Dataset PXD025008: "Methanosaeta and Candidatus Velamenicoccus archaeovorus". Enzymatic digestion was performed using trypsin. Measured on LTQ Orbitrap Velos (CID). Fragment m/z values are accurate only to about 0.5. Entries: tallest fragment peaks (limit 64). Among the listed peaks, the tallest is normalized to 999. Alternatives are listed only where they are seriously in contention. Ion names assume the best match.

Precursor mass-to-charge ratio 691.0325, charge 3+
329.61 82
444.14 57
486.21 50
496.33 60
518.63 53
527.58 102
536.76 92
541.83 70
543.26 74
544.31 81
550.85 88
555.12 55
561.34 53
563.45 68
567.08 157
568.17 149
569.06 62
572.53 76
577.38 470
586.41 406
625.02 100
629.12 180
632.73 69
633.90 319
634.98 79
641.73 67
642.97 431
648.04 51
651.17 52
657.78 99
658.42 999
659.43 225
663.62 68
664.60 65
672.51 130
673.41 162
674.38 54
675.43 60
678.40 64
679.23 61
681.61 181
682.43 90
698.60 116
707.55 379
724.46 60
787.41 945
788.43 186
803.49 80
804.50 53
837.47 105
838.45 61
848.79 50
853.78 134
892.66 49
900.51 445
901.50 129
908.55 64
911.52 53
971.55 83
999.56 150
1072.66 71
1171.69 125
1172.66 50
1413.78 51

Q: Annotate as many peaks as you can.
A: 561.34 -> y5 | 658.42 -> y6 +P | 787.41 -> y7 +E | 971.55 -> y9 +AI | 486.21 -> y9++ | 1072.66 -> y10 +T | 536.76 -> y10++ | 678.40 -> y13++ +SPV | 908.55 -> y17++ | 803.49 -> b7 | 999.56 -> b9 +PV | 550.85 -> b10++ +T | 642.97 -> b12++ +AI | 1413.78 -> b13 +E | 707.55 -> b13++ | 892.66 -> b17++ | 543.26 -> y5-H2O | 544.31 -> y5-NH3 | 541.83 -> b10-H2O++ | 633.90 -> b12-H2O++ | 698.60 -> b13-H2O++ | 577.38 -> b11-H2O++ or y11-H2O++ | 586.41 -> y11++ or b11++ | 900.51 -> y8 or b8 | 1171.69 -> y11 or b11 | 659.43 -> y6 isotope | 788.43 -> y7 isotope

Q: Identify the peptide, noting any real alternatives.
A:
1. VREIMSSPVTAIEPDASIR - 99%

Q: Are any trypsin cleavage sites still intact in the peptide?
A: Uncut after R2; total 1.

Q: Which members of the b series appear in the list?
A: b7, b9, b10, b12, b13 and b17.

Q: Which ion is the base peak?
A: At m/z 658.42: y6, corresponding to the last 6 residues (PDASIR), charge 1+.

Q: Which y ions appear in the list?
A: y5, y6, y7, y9, y10, y13 and y17.